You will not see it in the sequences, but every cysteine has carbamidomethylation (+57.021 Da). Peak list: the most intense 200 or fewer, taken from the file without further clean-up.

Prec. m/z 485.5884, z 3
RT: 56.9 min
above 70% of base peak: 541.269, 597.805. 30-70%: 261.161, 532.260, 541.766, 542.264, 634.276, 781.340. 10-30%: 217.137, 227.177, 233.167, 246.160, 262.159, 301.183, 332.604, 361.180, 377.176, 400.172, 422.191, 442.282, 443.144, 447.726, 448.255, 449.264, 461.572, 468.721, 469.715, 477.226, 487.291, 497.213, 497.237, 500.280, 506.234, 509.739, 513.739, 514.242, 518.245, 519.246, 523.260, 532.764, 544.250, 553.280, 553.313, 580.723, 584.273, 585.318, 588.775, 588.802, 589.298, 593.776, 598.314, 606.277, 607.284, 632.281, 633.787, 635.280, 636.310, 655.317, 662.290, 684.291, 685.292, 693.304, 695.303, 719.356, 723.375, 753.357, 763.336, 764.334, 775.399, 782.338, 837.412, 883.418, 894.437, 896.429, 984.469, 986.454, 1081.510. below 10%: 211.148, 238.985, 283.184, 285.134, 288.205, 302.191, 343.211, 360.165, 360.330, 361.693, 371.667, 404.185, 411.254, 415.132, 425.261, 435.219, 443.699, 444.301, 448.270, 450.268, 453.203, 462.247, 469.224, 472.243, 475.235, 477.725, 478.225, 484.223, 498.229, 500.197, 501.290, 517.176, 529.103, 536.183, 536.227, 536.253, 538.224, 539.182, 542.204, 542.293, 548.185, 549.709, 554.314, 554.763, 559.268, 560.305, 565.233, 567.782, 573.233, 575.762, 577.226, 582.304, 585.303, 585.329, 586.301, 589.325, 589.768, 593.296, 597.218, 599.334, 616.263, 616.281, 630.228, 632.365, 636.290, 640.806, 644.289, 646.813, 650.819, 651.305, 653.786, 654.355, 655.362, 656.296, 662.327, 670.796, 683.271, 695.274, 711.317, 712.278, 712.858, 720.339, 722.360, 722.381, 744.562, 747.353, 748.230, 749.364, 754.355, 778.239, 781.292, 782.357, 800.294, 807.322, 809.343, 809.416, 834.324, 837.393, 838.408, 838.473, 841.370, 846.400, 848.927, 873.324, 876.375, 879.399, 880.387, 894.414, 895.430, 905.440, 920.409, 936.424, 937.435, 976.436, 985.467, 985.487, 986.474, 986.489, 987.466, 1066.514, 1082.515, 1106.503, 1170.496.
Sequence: FLLPFDHHFPGK
ID confidence: 0.99
Mods: none
Calculated mass: 1453.7507 Da
Mass error: -5.0 ppm
Cleavages seen: 9 of 11
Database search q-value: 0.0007
Precursor neutral mass: 1453.743 Da
Order not fixed by the main ion series: P10-K12
Peak identities:
301.183	y3 +PGK
448.255	y4 +F
585.318	y5 +H
722.381	y6 +H
361.693	y6^2
837.412	y7 +D
984.469	y8 +F
1081.510	y9 +P
541.269	y9^2
361.180	y9^3
597.805	y10^2 +L
654.355	y11^2 +L
261.161	b2 +FL
532.260	y9-H2O^2
588.802	y10-H2O^2
589.298	y10-NH3^2
233.167	a2
422.191	internal HHF
497.213	internal PFDH
519.246	internal HHFP
634.276	internal PFDHH
781.340	internal PFDHHF
532.764	y9-H2O^2 iso1
541.766	y9^2 iso1
542.264	y9^2 iso2
635.280	internal PFDHH iso1
782.338	internal PFDHHF iso1
838.408	y7 iso1
985.467	y8 iso1
986.474	y8 iso2
1082.515	y9 iso1

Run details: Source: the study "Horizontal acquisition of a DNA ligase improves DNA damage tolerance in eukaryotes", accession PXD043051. The sample was taken from Adineta vaga. Experimental condition: material: whole animal soluble protein extract. Enzymatic digestion was performed using trypsin. Instrument | timsTOF Pro.